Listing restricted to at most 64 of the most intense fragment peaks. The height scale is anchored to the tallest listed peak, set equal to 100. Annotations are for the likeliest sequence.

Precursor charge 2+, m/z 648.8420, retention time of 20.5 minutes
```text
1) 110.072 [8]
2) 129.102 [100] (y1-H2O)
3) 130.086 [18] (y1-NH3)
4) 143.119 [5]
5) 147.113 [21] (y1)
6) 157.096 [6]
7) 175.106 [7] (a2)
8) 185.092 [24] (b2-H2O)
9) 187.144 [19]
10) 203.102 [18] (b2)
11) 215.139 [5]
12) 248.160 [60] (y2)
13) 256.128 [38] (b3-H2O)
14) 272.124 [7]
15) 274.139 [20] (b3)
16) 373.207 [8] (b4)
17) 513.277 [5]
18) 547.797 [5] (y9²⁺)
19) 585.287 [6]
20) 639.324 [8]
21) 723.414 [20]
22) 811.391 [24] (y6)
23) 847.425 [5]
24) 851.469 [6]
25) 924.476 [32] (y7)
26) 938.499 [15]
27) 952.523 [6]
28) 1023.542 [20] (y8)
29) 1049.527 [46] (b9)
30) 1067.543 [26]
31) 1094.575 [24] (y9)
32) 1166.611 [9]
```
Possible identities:
* TTAVIYREDTK - 99%
Chemical formula: C56H93N15O20
Monoisotopic mass: 1295.6721 Da
Precursor error: -2.1 ppm
Intensity explained: 75%
Backbone bonds with an ion: 6 of 10
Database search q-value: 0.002
Observed mass: 1295.669 Da
Cleavage: one end was not made by the enzyme
Order taken from the database: Y6-D9

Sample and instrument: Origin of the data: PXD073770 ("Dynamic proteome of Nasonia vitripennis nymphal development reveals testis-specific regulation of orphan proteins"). Sample source (organism): Nasonia vitripennis. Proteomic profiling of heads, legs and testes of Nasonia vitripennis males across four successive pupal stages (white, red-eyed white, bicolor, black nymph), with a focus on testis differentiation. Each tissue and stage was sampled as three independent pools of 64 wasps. Proteins were subjected to digestion with trypsin. Instrument used: Q Exactive HF.